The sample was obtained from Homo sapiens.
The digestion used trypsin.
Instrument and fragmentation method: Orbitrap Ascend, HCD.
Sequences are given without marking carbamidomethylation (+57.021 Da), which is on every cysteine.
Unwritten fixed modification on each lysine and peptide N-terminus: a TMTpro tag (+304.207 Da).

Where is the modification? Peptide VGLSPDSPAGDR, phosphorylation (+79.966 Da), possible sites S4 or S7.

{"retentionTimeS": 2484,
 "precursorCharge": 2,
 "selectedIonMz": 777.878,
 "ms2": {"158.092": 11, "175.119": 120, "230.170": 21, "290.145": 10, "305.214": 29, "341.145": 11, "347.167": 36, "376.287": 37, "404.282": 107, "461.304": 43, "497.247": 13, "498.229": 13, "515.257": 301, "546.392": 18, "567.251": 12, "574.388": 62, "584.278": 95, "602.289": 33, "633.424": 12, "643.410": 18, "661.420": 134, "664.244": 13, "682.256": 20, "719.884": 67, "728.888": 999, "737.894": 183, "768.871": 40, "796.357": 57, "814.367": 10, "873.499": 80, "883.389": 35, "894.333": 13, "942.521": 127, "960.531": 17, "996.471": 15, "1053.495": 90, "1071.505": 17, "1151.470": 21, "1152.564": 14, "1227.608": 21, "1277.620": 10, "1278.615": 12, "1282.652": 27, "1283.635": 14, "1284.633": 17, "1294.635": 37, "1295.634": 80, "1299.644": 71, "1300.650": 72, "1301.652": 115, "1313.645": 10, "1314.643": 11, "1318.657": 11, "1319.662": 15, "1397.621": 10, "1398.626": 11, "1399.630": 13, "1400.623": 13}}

Agreement with b(4) at 661.420, y(6) at 682.256 and b(6) at 873.499 is found for S7 but not for S4. Modified at S7: VGLSPDS[+79.9663]PAGDR.

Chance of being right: 99%
Fragment assignments:
158.092,y(1)-NH3
175.119,y(1)
290.145,y(2)
305.214,tag ion
341.145,int(PAGD)
347.167,y(3)
376.287,a(1)
404.282,b(1)
461.304,b(2)
497.247,y(5)-H2O
498.229,y(5)-NH3
515.257,y(5)
546.392,a(3)
574.388,b(3)
584.278,y(6)-H3PO4
633.424,a(4)
643.410,b(4)-H2O
661.420,b(4)
664.244,y(6)-H2O
682.256,y(6)
728.888,p-H3PO4++
768.871,p-H2O++
796.357,y(8)-H3PO4
873.499,b(6)
883.389,y(9)-H3PO4
894.333,y(8)
942.521,b(7)-H3PO4
996.471,y(10)-H3PO4
1053.495,y(11)-H3PO4
1151.470,y(11)
1282.652,b(11)-H3PO4